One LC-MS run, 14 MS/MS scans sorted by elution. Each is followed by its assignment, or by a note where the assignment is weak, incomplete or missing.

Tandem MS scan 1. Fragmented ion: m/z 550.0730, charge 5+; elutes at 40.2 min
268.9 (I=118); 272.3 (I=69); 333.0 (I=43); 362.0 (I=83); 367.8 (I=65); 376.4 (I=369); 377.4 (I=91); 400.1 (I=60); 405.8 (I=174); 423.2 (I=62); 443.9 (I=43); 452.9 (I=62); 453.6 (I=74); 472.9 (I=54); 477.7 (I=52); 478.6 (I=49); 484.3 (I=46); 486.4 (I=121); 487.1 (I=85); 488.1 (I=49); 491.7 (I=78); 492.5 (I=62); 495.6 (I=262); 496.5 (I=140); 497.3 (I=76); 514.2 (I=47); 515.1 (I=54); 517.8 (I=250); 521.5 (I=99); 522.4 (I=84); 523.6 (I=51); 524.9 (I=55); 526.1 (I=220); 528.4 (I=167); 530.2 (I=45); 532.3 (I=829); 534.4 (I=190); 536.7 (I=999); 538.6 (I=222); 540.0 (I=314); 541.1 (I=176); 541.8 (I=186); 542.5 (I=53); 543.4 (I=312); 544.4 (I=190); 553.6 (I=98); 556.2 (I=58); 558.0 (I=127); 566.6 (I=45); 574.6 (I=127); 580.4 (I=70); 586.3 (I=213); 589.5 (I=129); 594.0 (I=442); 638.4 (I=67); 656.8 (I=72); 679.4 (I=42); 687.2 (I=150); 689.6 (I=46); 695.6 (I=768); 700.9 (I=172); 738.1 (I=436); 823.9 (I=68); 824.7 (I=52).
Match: K[TMT6plex]RPC[Carbamidomethyl]NSQPC[Carbamidomethyl]NQRPDDQC[Carbamidomethyl]K[TMT6plex]
Assignment confidence: possible, 45%
Alternative assignments: [TMT6plex]-KRPC[Carbamidomethyl]NSQPC[Carbamidomethyl]NQRPDDQC[Carbamidomethyl]K[TMT6plex] (unlikely, 10%); something unlisted (possible, 45%)
Fragment assignments under the best match: 268.9: y2^2+; 376.4: y1; 377.4: y1 iso1; 486.4: a2; 679.4: b9^2+; 695.6: y9^2+; 738.1: b16^3+; 823.9: y11^2+

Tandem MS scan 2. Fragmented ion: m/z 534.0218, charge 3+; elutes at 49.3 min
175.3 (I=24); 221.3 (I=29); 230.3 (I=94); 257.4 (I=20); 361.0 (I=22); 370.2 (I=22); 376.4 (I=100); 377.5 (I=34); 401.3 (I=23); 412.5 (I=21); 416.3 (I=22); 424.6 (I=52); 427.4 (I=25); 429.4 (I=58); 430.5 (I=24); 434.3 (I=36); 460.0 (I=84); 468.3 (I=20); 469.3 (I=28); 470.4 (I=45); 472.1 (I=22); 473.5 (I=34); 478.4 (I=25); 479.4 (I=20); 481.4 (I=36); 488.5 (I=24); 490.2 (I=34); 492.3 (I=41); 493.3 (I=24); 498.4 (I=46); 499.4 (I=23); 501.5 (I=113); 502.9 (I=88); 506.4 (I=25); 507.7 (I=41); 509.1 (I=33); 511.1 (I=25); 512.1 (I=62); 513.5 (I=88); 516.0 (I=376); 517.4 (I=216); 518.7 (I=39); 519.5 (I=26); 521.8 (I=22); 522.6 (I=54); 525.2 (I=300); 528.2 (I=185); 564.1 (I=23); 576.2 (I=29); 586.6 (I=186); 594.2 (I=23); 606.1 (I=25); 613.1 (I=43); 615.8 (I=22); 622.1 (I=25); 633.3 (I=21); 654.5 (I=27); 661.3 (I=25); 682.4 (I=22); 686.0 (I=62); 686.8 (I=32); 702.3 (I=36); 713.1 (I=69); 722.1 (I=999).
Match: K[TMT6plex]APGVANK[TMT6plex]K[TMT6plex]
Assignment confidence: likely, 75%
Alternative assignments: [TMT6plex]-KAPGVANK[TMT6plex]K[TMT6plex] (unlikely, 5%); something unlisted (unlikely, 20%)
Fragment assignments under the best match: 376.4: y1; 429.4: b2; 430.5: b2 iso1; 460.0: y4^2+; 528.2: parent-18^3+; 586.6: y7^2+; 682.4: b5

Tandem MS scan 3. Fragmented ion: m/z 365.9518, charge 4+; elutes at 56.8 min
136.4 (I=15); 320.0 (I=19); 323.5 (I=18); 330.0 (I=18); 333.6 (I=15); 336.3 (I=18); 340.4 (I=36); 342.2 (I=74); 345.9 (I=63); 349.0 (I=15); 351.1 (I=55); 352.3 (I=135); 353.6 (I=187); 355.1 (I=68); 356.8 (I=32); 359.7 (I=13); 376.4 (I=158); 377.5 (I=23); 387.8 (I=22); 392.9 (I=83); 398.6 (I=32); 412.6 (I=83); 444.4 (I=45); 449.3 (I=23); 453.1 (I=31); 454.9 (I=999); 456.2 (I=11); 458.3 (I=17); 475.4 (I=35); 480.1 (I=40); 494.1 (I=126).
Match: VWRDEHYVK[TMT6plex]
Assignment confidence: confident, 99%
Formula: C65[13C]4H102N17[15N]O17
Calculated mass: 1459.7775 Da
Organism: Mus musculus
Stretches of unproven order: R3-H6
Fragment assignments: 376.4: y1; 377.5: y1 iso1; 392.9: y7^3+; 412.6: b6^2+; 454.9: y8^3+; 475.4: y2; 494.1: b7^2+

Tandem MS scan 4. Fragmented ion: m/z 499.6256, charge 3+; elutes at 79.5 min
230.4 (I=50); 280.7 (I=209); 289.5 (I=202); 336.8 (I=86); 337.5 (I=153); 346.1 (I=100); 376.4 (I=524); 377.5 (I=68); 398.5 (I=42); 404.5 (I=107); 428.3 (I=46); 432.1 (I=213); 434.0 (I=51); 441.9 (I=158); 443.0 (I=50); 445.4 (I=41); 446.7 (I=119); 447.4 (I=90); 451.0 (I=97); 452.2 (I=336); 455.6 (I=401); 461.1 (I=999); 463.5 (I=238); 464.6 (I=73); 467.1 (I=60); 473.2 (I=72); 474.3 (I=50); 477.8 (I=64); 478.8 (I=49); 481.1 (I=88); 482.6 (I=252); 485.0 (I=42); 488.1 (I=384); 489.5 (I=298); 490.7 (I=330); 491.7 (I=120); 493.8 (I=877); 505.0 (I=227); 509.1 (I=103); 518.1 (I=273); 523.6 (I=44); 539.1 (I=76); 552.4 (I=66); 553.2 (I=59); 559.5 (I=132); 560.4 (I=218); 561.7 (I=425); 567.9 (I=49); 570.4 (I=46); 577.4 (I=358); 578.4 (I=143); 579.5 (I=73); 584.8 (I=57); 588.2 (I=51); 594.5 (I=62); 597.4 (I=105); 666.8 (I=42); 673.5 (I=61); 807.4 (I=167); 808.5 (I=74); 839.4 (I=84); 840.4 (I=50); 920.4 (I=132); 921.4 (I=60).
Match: SVHSSVPLLNSK[TMT6plex]
Assignment confidence: possible, 55%
Alternative assignments: something unlisted (possible, 45%)
Fragment assignments: 289.5: y3^2+; 376.4: y1; 377.5: y1 iso1; 404.5: b8^2+; 441.9: y6-18^2+; 445.4: y2-18; 451.0: y6^2+; 461.1: b9^2+; 463.5: y2; 464.6: y2 iso1; 493.8: parent-18^3+; 509.1: b10-18^2+; 518.1: b10^2+; 559.5: y3-18; 560.4: y3-17; 561.7: b11^2+; 577.4: y3; 578.4: y3 iso1; 597.4: b6; 673.5: y4-17; 807.4: b8; 808.5: b8 iso1; 920.4: b9; 921.4: b9 iso1

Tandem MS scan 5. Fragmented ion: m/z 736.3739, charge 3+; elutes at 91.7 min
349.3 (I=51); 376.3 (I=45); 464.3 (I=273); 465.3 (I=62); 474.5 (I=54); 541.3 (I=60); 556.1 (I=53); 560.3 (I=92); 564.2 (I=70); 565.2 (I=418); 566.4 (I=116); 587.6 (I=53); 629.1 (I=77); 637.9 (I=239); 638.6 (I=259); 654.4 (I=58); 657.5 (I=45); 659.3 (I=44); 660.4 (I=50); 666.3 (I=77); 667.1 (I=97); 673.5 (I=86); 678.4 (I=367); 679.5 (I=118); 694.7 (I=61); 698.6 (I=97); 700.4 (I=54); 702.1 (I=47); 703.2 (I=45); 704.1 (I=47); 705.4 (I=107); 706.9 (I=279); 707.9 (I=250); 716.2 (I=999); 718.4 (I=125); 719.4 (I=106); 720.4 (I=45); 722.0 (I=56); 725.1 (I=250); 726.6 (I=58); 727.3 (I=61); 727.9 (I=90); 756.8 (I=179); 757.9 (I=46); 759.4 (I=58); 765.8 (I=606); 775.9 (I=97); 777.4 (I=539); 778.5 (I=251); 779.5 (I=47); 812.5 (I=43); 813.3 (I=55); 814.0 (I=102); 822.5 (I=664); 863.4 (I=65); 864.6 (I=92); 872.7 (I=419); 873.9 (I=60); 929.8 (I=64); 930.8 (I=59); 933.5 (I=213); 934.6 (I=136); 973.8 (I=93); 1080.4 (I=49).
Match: RPVTAEASNSNFGVVLTDSSR
Assignment confidence: confident, 99%
Formula: C92H151N29O34
Calculated mass: 2206.0978 Da
Organism: Mus musculus
Stretches of unproven order: R1-E6, A7-S8, N9-N11, S20-R21
Fragment assignments: 349.3: y3; 464.3: y4; 465.3: y4 iso1; 565.2: y5; 566.4: y5 iso1; 637.9: b12^2+; 654.4: b6; 660.4: y6-18; 666.3: b13^2+; 678.4: y6; 679.5: y6 iso1; 698.6: y13^2+; 706.9: b14-18^2+; 716.2: b14^2+; 759.4: y7-18; 765.8: b15^2+; 777.4: y7; 778.5: y7 iso1; 812.5: b8; 872.7: b17^2+; 933.5: y9; 934.6: y9 iso1; 973.8: b19^2+; 1080.4: y10

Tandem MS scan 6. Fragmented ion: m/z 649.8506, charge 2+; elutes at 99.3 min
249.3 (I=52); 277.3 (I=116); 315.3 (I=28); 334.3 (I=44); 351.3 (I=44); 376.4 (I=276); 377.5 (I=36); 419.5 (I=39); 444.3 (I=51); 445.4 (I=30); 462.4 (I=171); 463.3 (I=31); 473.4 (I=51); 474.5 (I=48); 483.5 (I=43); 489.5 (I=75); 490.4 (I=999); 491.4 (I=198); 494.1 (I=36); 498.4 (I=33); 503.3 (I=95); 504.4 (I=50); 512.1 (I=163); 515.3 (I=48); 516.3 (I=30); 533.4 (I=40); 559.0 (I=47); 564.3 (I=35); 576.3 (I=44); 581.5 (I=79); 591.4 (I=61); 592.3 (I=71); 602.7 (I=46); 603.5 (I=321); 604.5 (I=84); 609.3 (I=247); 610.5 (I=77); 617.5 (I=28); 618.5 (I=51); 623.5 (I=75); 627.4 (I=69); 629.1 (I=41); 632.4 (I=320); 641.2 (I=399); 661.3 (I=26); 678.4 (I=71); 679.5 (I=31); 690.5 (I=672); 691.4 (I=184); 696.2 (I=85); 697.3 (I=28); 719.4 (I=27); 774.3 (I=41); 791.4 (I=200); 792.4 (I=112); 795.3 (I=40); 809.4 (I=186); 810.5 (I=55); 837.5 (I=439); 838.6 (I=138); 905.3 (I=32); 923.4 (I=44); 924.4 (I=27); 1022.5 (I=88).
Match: FEGQFSINK[TMT6plex]
Assignment confidence: confident, 99%
Formula: C57[13C]4H92N13[15N]O17
Calculated mass: 1297.6869 Da
Organism: Mus musculus
Stretches of unproven order: F1-E2
Fragment assignments: 249.3: a2; 277.3: b2; 334.3: b3; 376.4: y1; 377.5: y1 iso1; 444.3: b4-18; 462.4: b4; 463.3: b4 iso1; 473.4: y2-17; 490.4: y2; 491.4: y2 iso1; 512.1: y7^2+; 591.4: b5-18; 592.3: b5-17; 603.5: y3; 604.5: y3 iso1; 609.3: b5; 610.5: b5 iso1; 641.2: parent-18^2+; 678.4: b6-18; 690.5: y4; 691.4: y4 iso1; 696.2: b6; 697.3: b6 iso1; 791.4: b7-18; 809.4: b7; 810.5: b7 iso1; 837.5: y5; 838.6: y5 iso1; 923.4: b8; 924.4: b8 iso1; 1022.5: y7

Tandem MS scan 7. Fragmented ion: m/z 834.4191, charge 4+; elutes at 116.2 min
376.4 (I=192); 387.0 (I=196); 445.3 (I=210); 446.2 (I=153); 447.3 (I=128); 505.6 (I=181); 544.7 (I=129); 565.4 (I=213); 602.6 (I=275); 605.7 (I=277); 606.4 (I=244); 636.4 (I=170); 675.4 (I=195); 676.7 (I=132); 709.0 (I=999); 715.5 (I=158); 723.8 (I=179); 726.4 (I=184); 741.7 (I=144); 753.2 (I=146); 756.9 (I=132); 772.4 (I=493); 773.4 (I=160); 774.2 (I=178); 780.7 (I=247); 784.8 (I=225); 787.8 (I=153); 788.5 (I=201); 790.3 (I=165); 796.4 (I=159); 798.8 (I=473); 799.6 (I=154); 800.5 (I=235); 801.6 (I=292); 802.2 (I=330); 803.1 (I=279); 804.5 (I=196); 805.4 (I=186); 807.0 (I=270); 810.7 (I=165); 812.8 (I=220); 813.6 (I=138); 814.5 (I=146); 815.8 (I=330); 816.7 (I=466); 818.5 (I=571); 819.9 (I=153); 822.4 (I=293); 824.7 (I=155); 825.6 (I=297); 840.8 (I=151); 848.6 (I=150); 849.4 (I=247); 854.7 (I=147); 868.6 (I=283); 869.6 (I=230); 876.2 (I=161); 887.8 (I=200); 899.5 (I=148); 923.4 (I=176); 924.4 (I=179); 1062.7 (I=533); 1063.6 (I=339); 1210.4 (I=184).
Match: [TMT6plex]-YGDAHVSEDFTWEK[TMT6plex]PPEDPPDSK[TMT6plex] as its M+1 isotope
Assignment confidence: confident, 99%
Formula: C142[13C]12H224N31[15N]3O48
Calculated mass: 3332.6446 Da
Organism: Mus musculus
Stretches of unproven order: Y1-D3, H5-D9, F10-T11, W12-K14, P15-E17, P20-S22
Fragment assignments: 376.4: y1; 445.3: y2-18; 565.4: b3; 602.6: b9^2+; 636.4: b4; 675.4: y4; 709.0: b14^3+; 726.4: b11^2+; 772.4: y5; 816.7: b17^3+; 1062.7: b14^2+; 1210.4: y9

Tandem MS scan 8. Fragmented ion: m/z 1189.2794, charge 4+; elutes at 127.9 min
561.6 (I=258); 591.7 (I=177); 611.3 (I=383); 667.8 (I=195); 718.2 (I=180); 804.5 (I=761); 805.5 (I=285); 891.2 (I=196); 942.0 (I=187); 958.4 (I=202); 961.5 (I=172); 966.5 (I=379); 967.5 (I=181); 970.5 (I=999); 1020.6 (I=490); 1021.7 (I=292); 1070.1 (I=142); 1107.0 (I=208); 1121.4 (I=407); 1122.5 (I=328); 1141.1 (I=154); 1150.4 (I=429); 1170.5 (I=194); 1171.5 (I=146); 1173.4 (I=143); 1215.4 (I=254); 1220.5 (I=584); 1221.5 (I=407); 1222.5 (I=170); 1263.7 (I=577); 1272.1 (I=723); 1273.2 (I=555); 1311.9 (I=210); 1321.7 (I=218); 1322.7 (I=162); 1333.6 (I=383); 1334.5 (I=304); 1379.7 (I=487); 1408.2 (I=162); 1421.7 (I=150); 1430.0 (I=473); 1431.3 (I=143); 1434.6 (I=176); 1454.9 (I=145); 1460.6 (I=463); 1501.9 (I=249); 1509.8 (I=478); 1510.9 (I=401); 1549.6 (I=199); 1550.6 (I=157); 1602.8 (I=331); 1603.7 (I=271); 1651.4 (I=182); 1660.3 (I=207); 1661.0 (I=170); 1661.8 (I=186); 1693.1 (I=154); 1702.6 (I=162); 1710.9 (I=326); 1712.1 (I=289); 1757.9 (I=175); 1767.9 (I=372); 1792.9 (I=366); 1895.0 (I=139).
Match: [TMT6plex]-ALTC[Carbamidomethyl]EPGYVLTDGEC[Carbamidomethyl]TDVDEC[Carbamidomethyl]VTGTHN[Deamidated]C[Carbamidomethyl]QAGFSC[Carbamidomethyl]QNTK[TMT6plex]
Assignment confidence: possible, 40%
Alternative assignments: [TMT6plex]-ALTC[Carbamidomethyl]EPGYVLTDGEC[Carbamidomethyl]TDVDEC[Carbamidomethyl]VTGTHNC[Carbamidomethyl]QAGFSC[Carbamidomethyl]QNTK[TMT6plex] as its M+1 isotope (unlikely, 35%); [TMT6plex]-ALTC[Carbamidomethyl]EPGYVLTDGEC[Carbamidomethyl]TDVDEC[Carbamidomethyl]VTGTHNC[Carbamidomethyl]Q[Deamidated]AGFSC[Carbamidomethyl]QNTK[TMT6plex] (unlikely, 5%); something unlisted (unlikely, 20%)
Organism: Mus musculus
Fragment assignments under the best match: 942.0: y14^2+; 958.4: b7; 966.5: y6; 967.5: y6 iso1; 970.5: y15^2+; 1121.4: b8; 1122.5: b8 iso1; 1141.1: y28^3+; 1150.4: y18^2+; 1170.5: y8; 1171.5: y8 iso1; 1215.4: y19^2+; 1220.5: b9; 1221.5: b9 iso1; 1272.1: y20^2+; 1333.6: b10; 1334.5: b10 iso1; 1379.7: y22^2+; 1408.2: b23^2+; 1430.0: y23^2+; 1434.6: b11; 1509.8: y24^2+; 1549.6: b12; 1550.6: b12 iso1; 1602.8: y26^2+; 1661.0: y27^2+; 1693.1: b28^2+; 1710.9: y28^2+; 1767.9: y29^2+; 1792.9: b30^2+; 1895.0: b32^2+

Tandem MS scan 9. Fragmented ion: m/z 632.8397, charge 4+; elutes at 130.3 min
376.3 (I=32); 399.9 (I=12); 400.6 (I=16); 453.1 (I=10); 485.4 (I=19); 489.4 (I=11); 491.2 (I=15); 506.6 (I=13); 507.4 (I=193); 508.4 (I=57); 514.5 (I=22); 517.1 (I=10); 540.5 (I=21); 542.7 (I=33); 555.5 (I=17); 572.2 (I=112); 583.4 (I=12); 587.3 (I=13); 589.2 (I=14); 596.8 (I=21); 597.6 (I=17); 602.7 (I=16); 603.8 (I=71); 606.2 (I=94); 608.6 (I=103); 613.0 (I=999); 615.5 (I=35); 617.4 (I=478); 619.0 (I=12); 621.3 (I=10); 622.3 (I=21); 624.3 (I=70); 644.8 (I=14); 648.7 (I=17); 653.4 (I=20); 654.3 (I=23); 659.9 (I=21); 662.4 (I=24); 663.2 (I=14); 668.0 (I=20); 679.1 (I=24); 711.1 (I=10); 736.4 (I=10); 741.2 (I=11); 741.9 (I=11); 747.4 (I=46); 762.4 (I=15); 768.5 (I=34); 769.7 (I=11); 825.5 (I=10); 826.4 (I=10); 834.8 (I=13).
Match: IITHPNFNGNTLDNDIM[Oxidation]LIK[TMT6plex]
Assignment confidence: possible, 45%
Alternative assignments: something unlisted (possible, 55%)
Fragment assignments: 376.3: y1; 603.8: y8^2+

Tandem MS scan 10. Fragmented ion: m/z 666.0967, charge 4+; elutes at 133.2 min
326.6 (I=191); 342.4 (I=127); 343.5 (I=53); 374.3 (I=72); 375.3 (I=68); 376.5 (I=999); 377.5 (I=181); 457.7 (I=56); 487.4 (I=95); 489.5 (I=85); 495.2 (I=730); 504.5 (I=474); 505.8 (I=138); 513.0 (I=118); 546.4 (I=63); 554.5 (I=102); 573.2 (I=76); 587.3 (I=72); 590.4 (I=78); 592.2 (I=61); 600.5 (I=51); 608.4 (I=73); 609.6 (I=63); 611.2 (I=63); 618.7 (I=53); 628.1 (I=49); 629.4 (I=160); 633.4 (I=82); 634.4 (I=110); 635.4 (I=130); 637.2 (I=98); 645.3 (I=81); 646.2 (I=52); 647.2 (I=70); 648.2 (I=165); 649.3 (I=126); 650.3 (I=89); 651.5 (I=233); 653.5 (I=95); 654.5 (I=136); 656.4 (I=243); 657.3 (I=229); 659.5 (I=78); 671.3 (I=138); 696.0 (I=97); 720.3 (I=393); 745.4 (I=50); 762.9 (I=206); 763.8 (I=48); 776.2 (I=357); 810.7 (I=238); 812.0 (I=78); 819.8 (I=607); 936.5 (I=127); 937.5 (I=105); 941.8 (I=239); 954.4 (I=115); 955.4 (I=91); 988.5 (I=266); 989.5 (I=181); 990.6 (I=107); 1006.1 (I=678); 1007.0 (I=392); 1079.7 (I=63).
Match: LHEATDYPWRPALSPFEFQK[TMT6plex]
Assignment confidence: probable, 90%
Formula: C123[13C]4H182N29[15N]O33
Calculated mass: 2660.3590 Da
Organism: Mus musculus
Stretches of unproven order: L1-R10, P11-L13, P15-F16
Fragment assignments: 326.6: y3^2+; 376.5: y1; 377.5: y1 iso1; 487.4: y2-17; 504.5: y2; 513.0: y6^2+; 635.4: b10^2+; 651.5: y3; 671.3: b17^3+; 720.3: b18^3+; 776.2: b13^2+; 810.7: b14-18^2+; 819.8: b14^2+; 941.8: b16^2+; 1006.1: b17^2+; 1079.7: b18^2+

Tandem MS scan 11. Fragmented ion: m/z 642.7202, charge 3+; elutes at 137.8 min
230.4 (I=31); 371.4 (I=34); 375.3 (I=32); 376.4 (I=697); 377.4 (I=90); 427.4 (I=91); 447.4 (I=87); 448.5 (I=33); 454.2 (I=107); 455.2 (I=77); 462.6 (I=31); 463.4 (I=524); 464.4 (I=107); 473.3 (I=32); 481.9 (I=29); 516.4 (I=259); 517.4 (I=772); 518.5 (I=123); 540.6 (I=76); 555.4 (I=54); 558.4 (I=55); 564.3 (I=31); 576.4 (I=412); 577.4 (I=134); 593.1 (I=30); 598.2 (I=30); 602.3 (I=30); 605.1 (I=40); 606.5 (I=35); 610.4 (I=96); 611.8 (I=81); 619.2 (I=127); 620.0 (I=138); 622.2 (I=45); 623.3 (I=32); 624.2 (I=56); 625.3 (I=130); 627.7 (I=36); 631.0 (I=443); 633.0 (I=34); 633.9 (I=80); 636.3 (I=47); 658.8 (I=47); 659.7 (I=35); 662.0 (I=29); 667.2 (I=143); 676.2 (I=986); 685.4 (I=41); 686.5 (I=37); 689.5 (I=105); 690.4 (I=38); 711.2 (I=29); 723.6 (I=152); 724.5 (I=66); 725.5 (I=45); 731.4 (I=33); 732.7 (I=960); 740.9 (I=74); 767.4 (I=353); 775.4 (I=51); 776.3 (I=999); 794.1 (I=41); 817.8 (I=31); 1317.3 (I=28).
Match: K[TMT6plex]TIQFDFQILSK[TMT6plex]
Assignment confidence: probable, 85%
Alternative assignments: [TMT6plex]-KTIQFDFQILSK[TMT6plex] (unlikely, 10%)
Formula: C85[13C]8H150N18[15N]2O23
Calculated mass: 1925.1392 Da
Organism: Mus musculus
Stretches of unproven order: K1-T2, I3-F5, F7-Q8
Fragment assignments under the best match: 230.4: b2^2+; 376.4: y1; 377.4: y1 iso1; 463.4: y2; 464.4: y2 iso1; 481.9: b6^2+; 540.6: y7^2+; 558.4: y3-18; 576.4: y3; 577.4: y3 iso1; 610.4: b8-18^2+; 619.2: b8^2+; 667.2: b9-18^2+; 676.2: b9^2+; 689.5: y4; 690.4: y4 iso1; 723.6: b10-18^2+; 732.7: b10^2+; 767.4: b11-18^2+ or b11-17^2+; 776.3: b11^2+

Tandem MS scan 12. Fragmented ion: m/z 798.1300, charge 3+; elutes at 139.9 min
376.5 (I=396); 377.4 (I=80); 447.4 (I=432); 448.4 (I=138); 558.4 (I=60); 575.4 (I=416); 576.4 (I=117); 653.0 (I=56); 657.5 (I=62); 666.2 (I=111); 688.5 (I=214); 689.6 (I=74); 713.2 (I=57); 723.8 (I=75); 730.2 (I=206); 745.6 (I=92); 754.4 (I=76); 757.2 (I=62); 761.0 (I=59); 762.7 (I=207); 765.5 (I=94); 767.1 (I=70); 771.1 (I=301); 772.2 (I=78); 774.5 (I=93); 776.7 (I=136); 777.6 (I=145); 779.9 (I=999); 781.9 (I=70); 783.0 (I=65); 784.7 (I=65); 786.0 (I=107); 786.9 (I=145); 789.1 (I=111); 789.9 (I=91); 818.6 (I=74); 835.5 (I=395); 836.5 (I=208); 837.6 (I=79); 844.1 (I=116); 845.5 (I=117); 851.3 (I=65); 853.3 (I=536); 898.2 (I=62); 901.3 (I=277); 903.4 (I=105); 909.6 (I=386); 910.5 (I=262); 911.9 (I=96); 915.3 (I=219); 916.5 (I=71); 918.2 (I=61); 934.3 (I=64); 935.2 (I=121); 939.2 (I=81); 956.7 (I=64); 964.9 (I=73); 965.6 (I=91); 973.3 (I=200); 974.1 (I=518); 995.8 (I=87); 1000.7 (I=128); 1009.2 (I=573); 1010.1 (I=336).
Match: IK[TMT6plex]NDFQNLQQVFLQAK[TMT6plex]
Assignment confidence: probable, 90%
Formula: C104[13C]8H180N26[15N]2O29
Calculated mass: 2391.3680 Da
Organism: Mus musculus
Stretches of unproven order: I1-Q9
Fragment assignments: 376.5: y1; 377.4: y1 iso1; 447.4: y2; 448.4: y2 iso1; 558.4: y3-17; 575.4: y3; 576.4: y3 iso1; 666.2: b9^2+; 688.5: y4; 689.6: y4 iso1; 730.2: b10^2+; 835.5: y5; 836.5: y5 iso1; 844.1: b12-18^2+; 853.3: b12^2+; 909.6: b13^2+; 1009.2: b15^2+

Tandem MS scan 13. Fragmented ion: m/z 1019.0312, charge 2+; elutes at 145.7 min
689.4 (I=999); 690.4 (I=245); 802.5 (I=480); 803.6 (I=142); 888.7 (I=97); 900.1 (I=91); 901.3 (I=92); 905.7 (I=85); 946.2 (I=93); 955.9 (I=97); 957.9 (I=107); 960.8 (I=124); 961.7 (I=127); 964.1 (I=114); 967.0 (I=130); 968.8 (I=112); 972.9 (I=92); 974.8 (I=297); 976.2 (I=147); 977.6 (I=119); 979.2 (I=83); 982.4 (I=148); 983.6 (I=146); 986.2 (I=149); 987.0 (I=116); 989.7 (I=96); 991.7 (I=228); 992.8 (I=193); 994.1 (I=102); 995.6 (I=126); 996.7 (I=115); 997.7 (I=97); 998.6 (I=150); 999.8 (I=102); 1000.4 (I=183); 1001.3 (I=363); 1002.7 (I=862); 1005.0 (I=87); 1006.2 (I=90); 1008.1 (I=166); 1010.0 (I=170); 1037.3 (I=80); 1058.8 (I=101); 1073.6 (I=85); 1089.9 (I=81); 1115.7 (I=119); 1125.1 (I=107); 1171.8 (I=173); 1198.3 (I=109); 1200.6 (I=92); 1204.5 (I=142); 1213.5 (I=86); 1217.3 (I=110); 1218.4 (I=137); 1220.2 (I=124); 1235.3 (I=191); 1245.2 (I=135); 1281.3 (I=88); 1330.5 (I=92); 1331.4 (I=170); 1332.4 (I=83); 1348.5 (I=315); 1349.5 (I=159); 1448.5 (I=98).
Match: NLFLTGNQM[Oxidation]TVLPAGAFAR
Assignment confidence: probable, 85%
Alternative assignments: something unlisted (unlikely, 15%)
Formula: C91H145N25O26S
Calculated mass: 2036.0513 Da
Organism: Mus musculus
Stretches of unproven order: N1-L2, F3-Q8, T10-V11, P13-R19
Fragment assignments: 689.4: y7; 690.4: y7 iso1; 802.5: y8; 803.6: y8 iso1; 888.7: b8; 905.7: y17^2+; 1002.7: y10; 1010.0: parent-18^2+; 1348.5: b12; 1349.5: b12 iso1

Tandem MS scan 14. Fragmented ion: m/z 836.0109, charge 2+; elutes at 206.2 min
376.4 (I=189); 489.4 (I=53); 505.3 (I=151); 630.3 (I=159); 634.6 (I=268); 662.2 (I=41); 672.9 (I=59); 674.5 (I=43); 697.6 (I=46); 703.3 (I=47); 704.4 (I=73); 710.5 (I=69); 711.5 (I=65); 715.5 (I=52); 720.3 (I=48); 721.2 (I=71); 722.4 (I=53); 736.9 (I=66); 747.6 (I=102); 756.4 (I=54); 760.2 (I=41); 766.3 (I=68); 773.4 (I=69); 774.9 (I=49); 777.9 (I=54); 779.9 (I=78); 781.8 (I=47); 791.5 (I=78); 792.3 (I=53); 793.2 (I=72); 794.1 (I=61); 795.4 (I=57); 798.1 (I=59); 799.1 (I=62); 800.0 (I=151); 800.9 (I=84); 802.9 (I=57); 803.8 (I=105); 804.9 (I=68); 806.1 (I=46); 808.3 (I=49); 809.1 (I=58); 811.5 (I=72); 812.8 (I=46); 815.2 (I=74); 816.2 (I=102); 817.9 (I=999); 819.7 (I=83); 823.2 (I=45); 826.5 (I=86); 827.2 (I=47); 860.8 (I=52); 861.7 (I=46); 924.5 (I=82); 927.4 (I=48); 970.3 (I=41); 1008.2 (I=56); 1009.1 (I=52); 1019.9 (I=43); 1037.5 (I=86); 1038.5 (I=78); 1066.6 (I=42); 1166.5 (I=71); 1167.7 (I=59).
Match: DVALVLTVLLEEK[TMT6plex]
Assignment confidence: possible, 60%
Alternative assignments: something unlisted (possible, 40%)
Fragment assignments: 376.4: y1; 505.3: y2; 634.6: y3; 747.6: y4; 811.5: b8; 924.5: b9; 1037.5: b10

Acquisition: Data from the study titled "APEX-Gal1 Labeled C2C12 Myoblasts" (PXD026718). Taxonomy: Mus musculus. Conditions of this sample: strain: C2C12; material: myoblast cells; treatment: APEX-galectin-1 proximity labeling; extract: streptavidin enrichment of biotinylated proteins. Proteins were digested with trypsin. MS/MS on Orbitrap Fusion, fragmentation by CID. Fragments were measured at unit resolution, so match them within 0.5 m/z.